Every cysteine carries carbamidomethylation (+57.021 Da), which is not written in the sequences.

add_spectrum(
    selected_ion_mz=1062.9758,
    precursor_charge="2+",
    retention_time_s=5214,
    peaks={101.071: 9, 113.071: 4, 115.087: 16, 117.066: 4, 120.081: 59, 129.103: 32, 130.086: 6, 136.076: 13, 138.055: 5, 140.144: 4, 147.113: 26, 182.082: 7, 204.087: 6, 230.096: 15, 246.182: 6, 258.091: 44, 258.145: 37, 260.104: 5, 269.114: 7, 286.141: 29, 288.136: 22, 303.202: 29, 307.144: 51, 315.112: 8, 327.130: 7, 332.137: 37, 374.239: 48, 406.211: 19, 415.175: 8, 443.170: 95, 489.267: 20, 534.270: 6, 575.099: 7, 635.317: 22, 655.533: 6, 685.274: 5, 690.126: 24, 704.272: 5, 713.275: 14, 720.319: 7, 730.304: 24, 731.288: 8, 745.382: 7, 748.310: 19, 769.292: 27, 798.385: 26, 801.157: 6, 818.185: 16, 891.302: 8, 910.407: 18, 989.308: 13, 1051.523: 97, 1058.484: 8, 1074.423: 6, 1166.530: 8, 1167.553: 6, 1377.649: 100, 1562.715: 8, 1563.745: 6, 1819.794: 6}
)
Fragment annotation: 147.113 [y1], 307.144 [y2], 406.211 [y3], 534.270 [y4], 635.317 [y5], 798.385 [y6], 1051.523 [y9], 1166.530 [y10], 1377.649 [y12], 1562.715 [y14], 1819.794 [y16], 910.407 [y16^2+], 748.310 [b7], 1074.423 [b10], 129.103 [y1-18], 130.086 [y1-17], 288.136 [b3-18], 730.304 [b7-18], 731.288 [b7-17], 230.096 [int PC-28], 258.091 [int PC], 260.104 [int VC], 315.112 [int PCG], 327.130 [int PND], 443.170 [int PCGQ], 101.071 [Q immonium], 120.081 [F immonium], 136.076 [Y immonium]
Assignment: GTFPCGQPNDPGVYTQVCK [firm]
Modifications: only the fixed ones
Chemical formula: C91H137N25O30S2
Precursor error: -1.6 ppm
Bond coverage: 11 of 18
Organism: Homo sapiens
Neutral mass: 2123.937 Da
Peptide ends: one end was not made by the enzyme

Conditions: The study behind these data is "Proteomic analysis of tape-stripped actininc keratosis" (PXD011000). This sample is of Homo sapiens origin. Conditions of this sample: material: skin stratum corneum (tape strip); clinical group: normal skin. Peptides were produced with trypsin as the protease. Fragmentation by HCD; spectra measured on Q Exactive.